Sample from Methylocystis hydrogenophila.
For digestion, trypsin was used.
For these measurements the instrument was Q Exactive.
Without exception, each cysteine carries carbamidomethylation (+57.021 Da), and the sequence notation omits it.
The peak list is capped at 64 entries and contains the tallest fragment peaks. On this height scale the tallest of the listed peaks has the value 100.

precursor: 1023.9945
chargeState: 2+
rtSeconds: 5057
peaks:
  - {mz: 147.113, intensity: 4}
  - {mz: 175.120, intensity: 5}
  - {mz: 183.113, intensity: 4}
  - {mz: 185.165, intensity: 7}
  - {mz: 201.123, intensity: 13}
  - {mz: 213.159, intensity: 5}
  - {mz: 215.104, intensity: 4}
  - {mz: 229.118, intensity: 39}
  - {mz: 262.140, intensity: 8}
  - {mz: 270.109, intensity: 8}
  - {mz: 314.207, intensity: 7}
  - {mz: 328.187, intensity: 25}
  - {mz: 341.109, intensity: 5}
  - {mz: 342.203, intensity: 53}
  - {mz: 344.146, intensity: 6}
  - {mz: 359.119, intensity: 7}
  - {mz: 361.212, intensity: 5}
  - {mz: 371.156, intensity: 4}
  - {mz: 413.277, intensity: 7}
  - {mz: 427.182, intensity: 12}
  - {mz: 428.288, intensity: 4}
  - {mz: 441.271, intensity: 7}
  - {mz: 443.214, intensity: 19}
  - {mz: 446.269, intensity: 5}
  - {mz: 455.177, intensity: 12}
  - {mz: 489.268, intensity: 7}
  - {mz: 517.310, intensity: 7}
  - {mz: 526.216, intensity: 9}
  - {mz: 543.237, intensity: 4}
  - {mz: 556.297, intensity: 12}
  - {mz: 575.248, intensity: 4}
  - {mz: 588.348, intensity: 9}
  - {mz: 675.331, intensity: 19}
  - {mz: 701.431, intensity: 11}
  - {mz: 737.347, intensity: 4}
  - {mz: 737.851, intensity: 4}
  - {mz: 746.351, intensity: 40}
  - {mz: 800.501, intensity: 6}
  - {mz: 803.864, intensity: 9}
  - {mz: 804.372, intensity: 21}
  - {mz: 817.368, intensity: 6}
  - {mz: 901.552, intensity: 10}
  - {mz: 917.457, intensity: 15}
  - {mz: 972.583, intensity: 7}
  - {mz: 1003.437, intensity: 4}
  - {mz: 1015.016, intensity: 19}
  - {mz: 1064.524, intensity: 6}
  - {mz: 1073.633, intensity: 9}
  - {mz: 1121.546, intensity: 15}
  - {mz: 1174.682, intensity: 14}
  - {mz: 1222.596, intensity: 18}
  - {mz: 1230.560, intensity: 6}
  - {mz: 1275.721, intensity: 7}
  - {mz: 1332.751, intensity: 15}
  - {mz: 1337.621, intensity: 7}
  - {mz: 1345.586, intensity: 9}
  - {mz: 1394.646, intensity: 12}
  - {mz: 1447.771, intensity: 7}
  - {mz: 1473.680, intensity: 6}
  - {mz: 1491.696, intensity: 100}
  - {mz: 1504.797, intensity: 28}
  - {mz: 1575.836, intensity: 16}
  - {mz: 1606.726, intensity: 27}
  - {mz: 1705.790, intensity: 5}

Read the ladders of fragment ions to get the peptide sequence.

The precursor m/z of 1023.9945 at charge 2+ translates to a neutral mass of 2045.974 Da.

y ions, from the C-terminus, starting at water plus a proton (19.018):
y1 147.113: +128.095 = K
y2 262.140: +115.027 = D
y3 361.212: +99.072 = V
y4 489.268: +128.056 = Q
y? 675.331: +186.063 = a gap that may be W, or A + D, or E + G (this step gives no order)
y? 804.372: +129.041 = E
y? 917.457: +113.085 = L/I
y? 1064.524: +147.067 = F
y? 1121.546: +57.022 = G
y? 1222.596: +101.050 = T
y? 1337.621: +115.025 = D
y? 1394.646: +57.025 = G
y? 1491.696: +97.050 = P
y? 1606.726: +115.030 = D
y? 1705.790: +99.064 = V
Last y ion to MH+: 341.19 = an unread stretch

b series from the N-terminal end, starting value H+ (1.007):
b2 229.118: +228.111 = a gap that may be D + L/I, or E + V, or M + P (this step gives no order)
b3 342.203: +113.085 = L/I
b4 441.271: +99.068 = V
b5 556.297: +115.026 = D

From these steps alone: [228.111 Da]LVDPGDTGFLE[186.063 Da]QVDK. L stands for leucine or isoleucine, which have the same mass.

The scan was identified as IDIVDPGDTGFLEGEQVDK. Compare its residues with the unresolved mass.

228.111 Da is ID, whose residues add up to 228.111.
186.063 Da is GE, whose residues add up to 186.064.
Whole peptide: calculated 2045.979 Da, measured 2045.974.

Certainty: high
Peak assignments: 147.113 y1, 262.140 y2, 361.212 y3, 489.268 y4, 675.331 y6, 804.372 y7, 917.457 y8, 1064.524 y9, 1121.546 y10, 1222.596 y11, 1337.621 y12, 1394.646 y13, 1491.696 y14, 746.351 y14^2, 1606.726 y15, 803.864 y15^2, 1705.790 y16, 229.118 b2, 342.203 b3, 441.271 b4, 556.297 b5, 1473.680 y14-H2O, 737.347 y14-H2O^2, 201.123 a2, 314.207 a3, 413.277 a4, 185.165 IV-CO internal, 213.159 IV internal, 215.104 VD internal, 270.109 DPG internal, 328.187 DIV internal, 371.156 PGDT internal, 443.214 DIVD internal, 575.248 PGDTGF internal, 737.851 y14-H2O^2 M+1